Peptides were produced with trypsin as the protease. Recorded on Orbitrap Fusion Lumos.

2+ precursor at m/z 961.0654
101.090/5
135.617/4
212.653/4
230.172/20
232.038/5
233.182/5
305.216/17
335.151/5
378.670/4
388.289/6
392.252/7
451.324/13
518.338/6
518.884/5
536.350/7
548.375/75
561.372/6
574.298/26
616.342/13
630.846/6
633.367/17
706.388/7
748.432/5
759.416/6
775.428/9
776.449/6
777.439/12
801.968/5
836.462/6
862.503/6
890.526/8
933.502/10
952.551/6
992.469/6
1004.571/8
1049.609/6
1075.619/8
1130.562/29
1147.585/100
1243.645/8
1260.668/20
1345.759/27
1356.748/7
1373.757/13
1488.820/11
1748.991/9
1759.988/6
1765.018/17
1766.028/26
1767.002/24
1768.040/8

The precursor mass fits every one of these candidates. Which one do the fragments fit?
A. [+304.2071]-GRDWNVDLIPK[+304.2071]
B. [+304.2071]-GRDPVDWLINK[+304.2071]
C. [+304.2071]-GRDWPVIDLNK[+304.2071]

The answer is A. Count of matched b and y ions: 10 for A, 4 for B and 4 for C.

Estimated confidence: 99%
Interpreted peaks:
b7+	1147.585
y2+	548.375
b7-NH3+	1130.562
a9+	1345.759
b7++	574.298
b8+	1260.668
whole tag	305.216
b3+	633.367
b3-NH3+	616.342
b9+	1373.757
y1+	451.324
b5+	933.502
b8-NH3+	1243.645
b9-NH3+	1356.748
b8++	630.846
parent-NH3++	952.551
b2+	518.338